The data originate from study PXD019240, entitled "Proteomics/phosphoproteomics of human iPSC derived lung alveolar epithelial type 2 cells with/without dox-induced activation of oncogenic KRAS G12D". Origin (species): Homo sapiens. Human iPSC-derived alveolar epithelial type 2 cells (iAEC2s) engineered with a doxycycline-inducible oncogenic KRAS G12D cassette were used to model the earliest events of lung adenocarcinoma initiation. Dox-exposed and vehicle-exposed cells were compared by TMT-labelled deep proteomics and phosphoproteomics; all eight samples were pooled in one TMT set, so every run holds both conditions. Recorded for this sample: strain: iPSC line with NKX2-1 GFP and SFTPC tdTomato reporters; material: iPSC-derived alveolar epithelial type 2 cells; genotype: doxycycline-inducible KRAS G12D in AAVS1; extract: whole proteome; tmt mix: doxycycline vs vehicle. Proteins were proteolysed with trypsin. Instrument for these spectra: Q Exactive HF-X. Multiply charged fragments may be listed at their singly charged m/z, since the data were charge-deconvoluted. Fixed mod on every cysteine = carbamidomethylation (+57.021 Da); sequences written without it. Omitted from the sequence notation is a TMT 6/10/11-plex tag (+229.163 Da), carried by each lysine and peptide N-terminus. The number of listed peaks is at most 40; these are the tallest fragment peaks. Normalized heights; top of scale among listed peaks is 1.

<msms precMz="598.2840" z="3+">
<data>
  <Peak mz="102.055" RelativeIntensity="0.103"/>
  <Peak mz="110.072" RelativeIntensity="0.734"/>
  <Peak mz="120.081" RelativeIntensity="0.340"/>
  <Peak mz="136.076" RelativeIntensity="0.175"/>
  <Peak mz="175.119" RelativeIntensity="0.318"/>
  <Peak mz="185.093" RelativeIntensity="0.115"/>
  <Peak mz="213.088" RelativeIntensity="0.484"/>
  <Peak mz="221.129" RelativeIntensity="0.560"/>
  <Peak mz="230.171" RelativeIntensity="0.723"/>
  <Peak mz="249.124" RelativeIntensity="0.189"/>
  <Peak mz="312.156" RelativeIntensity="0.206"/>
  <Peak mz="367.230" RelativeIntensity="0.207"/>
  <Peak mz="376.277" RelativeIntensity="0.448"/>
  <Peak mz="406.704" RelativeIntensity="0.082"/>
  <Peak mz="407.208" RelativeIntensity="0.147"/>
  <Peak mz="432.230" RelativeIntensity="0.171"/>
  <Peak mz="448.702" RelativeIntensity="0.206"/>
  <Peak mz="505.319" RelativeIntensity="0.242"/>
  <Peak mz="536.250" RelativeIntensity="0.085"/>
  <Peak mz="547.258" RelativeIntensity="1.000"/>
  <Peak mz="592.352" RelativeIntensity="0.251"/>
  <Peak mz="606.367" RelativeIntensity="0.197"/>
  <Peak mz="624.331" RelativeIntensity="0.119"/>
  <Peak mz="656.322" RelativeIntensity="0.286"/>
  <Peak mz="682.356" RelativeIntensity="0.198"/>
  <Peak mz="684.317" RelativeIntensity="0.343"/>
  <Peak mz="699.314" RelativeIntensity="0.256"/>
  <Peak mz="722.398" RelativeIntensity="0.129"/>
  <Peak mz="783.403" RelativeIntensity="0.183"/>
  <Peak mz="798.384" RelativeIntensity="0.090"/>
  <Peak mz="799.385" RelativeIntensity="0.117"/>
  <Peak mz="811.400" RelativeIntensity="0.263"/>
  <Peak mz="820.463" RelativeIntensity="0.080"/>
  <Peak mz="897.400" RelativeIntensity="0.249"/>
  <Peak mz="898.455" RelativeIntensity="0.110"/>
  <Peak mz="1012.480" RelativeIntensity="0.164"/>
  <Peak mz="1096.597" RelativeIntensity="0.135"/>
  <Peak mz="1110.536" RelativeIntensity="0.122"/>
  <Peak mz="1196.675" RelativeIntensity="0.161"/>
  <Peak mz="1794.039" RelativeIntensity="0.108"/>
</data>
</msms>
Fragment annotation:
- y1 +R, 175.119
- y3 +TM, 407.208
- y4 +E, 536.250
- y5 +Y, 699.314
- y6 +V, 798.384
- y8 +DV, 1012.480
- b2 +SD, 432.230
- b3 +D, 547.258
- b4 +H, 684.317
- b6^2+ +PD, 448.702
- a4, 656.322
- int PDV, 312.156
- Imm-E, 102.055
- Imm-H, 110.072
- Imm-Y, 136.076
- intact tag, 230.171
Assignment: SDDHPDVVYETMR - high, 99%
Chemical formula: C73[13C]4H118N19[15N]O27S | Precursor mass error: +0.1 ppm | Intensity explained: 50% | Bonds covered: 10 of 12 | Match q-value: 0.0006 | Measured neutral mass: 1791.830 Da | Order not fixed by the main ion series: S1-D2, T11-M12